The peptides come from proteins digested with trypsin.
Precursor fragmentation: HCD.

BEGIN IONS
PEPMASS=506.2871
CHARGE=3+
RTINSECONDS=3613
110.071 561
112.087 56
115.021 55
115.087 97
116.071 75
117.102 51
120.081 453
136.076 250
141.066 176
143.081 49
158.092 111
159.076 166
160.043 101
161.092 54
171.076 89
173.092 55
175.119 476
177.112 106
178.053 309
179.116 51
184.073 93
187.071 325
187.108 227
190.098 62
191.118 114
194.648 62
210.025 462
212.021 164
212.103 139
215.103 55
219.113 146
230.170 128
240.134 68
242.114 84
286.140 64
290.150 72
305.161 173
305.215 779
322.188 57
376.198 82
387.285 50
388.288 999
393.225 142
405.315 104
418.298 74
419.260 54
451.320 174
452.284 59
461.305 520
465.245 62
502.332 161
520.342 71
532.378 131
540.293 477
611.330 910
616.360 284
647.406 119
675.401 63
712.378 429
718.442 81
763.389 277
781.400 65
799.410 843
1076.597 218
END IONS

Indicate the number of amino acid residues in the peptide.
It has 11 residues.

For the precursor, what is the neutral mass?
M = (m/z − 1.00728) × 3 = 1515.839 Da.

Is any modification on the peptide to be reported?
Yes, namely a TMTpro tag on K4.

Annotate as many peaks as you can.
112.087 is imm R-NH3; 120.081 is imm F; 158.092 is y1-NH3; 159.076 is a2; 175.119 is y1; 187.071 is b2; 286.140 is b3; 290.150 is internal-AFA; 305.161 is y2-NH3; 305.215 is tag ion; 322.188 is y2; 376.198 is y3-NH3; 393.225 is y3; 540.293 is y4; 611.330 is y5; 616.360 is y8 2+; 647.406 is internal-DVK(tmtpro); 712.378 is y6; 718.442 is b4; 781.400 is y7-H2O; 799.410 is y7

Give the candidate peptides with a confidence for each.
ADVK(tmtpro)STAFAFR
Assignment confidence: high, 99%

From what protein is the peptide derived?
Ryanodine receptor 2 (Ryr2, E9Q401, Mus musculus), residues 322 to 332.